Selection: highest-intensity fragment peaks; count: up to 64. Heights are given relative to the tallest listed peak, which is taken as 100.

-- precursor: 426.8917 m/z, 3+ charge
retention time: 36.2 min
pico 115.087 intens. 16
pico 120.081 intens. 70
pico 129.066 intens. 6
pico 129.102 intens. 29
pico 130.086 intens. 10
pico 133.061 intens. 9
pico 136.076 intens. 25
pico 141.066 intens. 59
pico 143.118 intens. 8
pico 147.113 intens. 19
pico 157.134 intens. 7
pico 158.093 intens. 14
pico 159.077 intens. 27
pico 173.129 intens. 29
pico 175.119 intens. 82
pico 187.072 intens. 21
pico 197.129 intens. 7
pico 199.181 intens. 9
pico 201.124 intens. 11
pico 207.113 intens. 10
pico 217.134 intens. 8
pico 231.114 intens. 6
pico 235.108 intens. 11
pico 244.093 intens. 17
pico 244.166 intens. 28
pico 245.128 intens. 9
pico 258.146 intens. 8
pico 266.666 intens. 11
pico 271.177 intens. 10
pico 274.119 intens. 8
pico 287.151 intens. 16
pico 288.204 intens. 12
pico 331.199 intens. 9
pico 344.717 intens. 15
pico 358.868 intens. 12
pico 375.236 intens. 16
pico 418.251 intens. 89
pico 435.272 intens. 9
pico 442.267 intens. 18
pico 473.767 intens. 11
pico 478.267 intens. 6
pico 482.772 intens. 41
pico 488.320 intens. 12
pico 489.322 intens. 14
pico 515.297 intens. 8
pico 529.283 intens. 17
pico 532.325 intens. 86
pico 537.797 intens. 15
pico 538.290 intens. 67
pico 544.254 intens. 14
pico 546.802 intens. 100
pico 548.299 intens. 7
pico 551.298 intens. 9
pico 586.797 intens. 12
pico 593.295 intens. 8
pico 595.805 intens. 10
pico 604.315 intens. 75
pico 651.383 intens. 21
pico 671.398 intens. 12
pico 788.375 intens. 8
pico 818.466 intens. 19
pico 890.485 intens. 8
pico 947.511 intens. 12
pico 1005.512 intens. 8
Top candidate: ADQEFRPFIR
Chance of being right: 0.99
Modifications: none; Molecular formula: C58H87N17O16; Calculated monoisotopic mass: 1277.6517 Da; Precursor error: +1.2 ppm; Measured neutral mass: 1277.653 Da; Stretches of unproven order: none
What each peak is: immonium F 120.081; y1-NH3 158.093; a2 159.077; y1 175.119; b2 187.072; int PF-CO 217.134; int DQ 244.093; int PF 245.128; y4++ 266.666; y2-NH3 271.177; y2 288.204; y5++ 344.717; y6++ 418.251; y3 435.272; y7-H2O++ 473.767; y7++ 482.772; y4-NH3 515.297; y4 532.325; y8-H2O++ 537.797; y8-NH3++ 538.290; y8++ 546.802; int FRPF 548.299; y9-NH3++ 595.805; y9++ 604.315; y5-NH3 671.398; y6-NH3 818.466; y7-NH3 947.511

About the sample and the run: The proteins had been digested by trypsin. Mass spectrometer used: Orbitrap Fusion Lumos.